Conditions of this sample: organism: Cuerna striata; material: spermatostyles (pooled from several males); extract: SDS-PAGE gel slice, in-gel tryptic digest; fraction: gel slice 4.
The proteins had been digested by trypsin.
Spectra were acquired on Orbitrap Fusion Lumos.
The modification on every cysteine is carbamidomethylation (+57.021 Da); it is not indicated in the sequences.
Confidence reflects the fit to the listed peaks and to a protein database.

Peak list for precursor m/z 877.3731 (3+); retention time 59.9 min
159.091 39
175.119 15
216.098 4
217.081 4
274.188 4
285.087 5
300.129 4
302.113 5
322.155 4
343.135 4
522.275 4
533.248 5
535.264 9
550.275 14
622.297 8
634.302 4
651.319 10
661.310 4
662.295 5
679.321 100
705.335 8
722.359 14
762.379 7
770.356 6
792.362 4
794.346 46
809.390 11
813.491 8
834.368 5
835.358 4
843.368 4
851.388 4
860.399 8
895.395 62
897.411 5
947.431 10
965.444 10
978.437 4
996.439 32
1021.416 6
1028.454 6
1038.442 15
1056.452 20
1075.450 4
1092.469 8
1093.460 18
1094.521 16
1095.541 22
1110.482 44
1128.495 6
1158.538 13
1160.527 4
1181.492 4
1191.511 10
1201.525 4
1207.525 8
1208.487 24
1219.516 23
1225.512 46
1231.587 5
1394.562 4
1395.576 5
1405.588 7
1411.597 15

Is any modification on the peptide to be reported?
Negative.

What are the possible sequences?
NGAGLHTASSCYWDNTTDGSCTVR (almost certain)

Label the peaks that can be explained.
y(1)	175.119
y(2)	274.188
y(4)	535.264
y(5)	622.297
y(6)	679.321
y(7)	794.346
y(8)	895.395
y(9)	996.439
y(10)	1110.482
y(11)	1225.512
y(12)	1411.597
b(4)	300.129
b(6)	550.275
b(7)	651.319
b(8)	722.359
b(9)	809.390
b(11)	1056.452
b(12)	1219.516
b(13)	1405.588
y(6)-H2O	661.310
y(6)-NH3	662.295
y(9)-H2O	978.437
y(10)-H2O	1092.469
y(10)-NH3	1093.460
y(11)-NH3	1208.487
y(12)-NH3	1394.562
b(6)-NH3	533.248
b(8)-NH3	705.335
b(9)-NH3	792.362
b(11)-H2O	1038.442
a(6)	522.275
a(11)	1028.454
int(NT)	216.098
int(TD)	217.081
int(WD)	302.113
W immonium	159.091
y(12)-NH3 isotope	1395.576

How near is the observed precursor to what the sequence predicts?
Using the theoretical m/z of 877.3713, one obtains an error of +2.0 ppm.